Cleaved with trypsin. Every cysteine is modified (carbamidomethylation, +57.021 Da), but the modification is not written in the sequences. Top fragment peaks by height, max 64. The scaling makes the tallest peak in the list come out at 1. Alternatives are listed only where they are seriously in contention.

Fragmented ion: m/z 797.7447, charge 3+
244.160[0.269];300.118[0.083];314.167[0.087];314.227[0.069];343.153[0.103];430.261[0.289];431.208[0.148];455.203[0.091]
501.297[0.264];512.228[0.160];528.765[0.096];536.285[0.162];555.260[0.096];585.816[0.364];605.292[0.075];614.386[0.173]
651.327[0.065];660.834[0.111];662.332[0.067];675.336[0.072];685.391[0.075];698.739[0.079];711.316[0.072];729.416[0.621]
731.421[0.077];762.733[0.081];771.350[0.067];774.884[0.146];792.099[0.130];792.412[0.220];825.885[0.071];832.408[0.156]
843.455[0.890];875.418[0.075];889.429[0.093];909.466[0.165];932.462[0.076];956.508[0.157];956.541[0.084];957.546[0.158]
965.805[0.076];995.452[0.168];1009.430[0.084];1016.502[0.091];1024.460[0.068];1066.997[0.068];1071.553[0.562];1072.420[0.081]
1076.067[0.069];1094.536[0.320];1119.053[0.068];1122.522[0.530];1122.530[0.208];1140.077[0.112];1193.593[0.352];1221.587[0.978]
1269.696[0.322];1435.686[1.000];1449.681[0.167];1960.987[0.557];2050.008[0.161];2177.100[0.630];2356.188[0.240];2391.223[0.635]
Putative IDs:
1. ITSEGYDKEVVVDINDLASVPK (confidence 99%)
Calculated monoisotopic mass: 2390.2217 Da | Error: -3.9 ppm | Matched intensity: 69% | Measured neutral mass: 2390.212 Da
Peak assignments:
244.16 y2
314.17 internal VVD
430.26 y4
431.21 b4
501.30 y5
512.23 b9(2+)
536.29 y10(2+)
585.82 y11(2+)
614.39 y6
660.83 b12(2+)
729.42 y7
774.88 b14(2+)
843.46 y8
889.43 b16(2+)
956.54 y9
1016.50 b19-17(2+)
1071.55 y10
1094.54 a10
1122.53 b10
1193.59 a11
1221.59 b11
1269.70 y12
1435.69 b13
1960.99 y18
2177.10 y20
2391.22 precursor